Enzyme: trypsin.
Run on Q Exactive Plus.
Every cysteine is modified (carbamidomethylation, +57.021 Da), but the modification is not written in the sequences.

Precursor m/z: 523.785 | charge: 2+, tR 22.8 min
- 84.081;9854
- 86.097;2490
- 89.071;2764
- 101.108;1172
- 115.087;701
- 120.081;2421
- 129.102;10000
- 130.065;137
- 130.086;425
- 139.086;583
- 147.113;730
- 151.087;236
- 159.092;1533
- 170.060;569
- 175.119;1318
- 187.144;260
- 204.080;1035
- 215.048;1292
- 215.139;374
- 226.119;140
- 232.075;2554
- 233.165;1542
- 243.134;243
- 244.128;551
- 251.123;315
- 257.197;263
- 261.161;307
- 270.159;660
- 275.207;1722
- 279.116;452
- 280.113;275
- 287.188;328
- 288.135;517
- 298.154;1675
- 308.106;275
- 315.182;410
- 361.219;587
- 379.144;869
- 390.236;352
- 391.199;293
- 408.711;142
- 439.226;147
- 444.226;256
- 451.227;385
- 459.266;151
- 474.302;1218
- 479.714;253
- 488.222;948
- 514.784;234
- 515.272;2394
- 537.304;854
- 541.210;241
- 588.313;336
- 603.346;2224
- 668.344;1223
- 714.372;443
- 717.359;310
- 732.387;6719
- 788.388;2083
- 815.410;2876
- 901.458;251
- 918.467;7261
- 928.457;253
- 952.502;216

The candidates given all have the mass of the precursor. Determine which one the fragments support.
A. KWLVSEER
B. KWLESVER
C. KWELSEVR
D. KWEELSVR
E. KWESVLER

KWEELSVR, candidate D.

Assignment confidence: secure
Annotation:
ion	m/z
Imm-K-NH3	84.08
Imm-L/I	86.10
a1	101.11
Imm-W	159.09
y1	175.12
a2	287.19
b2-NH3	298.15
b2	315.18
y3	361.22
b3	444.23
y7-NH3++	451.23
y4	474.30
precursor-H2O++	514.78
precursor-NH3++	515.27
y5	603.35
b5-H2O	668.34
y6-H2O	714.37
y6	732.39
y7	918.47
Probable co-eluting peptide: ACFMFDKK (2+), giving y1 147.11, b2 232.08, y2 275.21, b3 379.14, y3 390.24, y4 537.30, y6 815.41